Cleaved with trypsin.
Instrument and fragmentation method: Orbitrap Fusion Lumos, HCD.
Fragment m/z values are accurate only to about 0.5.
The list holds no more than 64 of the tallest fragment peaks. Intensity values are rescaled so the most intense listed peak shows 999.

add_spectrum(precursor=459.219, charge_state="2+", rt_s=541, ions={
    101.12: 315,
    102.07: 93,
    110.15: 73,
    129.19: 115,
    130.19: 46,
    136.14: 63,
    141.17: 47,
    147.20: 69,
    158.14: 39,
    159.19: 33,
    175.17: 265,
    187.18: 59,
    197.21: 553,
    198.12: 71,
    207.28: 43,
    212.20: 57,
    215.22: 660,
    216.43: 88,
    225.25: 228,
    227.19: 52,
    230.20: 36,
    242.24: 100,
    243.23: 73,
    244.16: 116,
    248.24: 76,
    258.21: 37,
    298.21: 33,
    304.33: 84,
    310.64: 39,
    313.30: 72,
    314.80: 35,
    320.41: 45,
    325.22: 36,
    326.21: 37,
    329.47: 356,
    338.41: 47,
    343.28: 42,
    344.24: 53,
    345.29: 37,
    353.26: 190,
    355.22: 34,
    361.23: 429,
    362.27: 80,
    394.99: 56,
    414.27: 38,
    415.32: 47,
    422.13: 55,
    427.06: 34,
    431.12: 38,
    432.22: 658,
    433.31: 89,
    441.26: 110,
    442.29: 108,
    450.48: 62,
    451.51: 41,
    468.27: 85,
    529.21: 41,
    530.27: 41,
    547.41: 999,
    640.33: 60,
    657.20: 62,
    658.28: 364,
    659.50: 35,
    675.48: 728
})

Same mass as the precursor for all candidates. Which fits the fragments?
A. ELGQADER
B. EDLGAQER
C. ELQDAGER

C, sequence ELQDAGER. Match counts for b and y ions: 6 for A, 5 for B and 10 for C.

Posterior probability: 99%
Explained peaks:
mz,ion
175.17,y1
304.33,y2
361.23,y3
432.22,y4
547.41,y5
675.48,y6
158.14,y1-NH3
344.24,y3-NH3
414.27,y4-H2O
415.32,y4-NH3
530.27,y5-NH3
225.25,b2-H2O
353.26,b3-H2O
468.27,b4-H2O
215.22,a2
362.27,y3 iso1
433.31,y4 iso1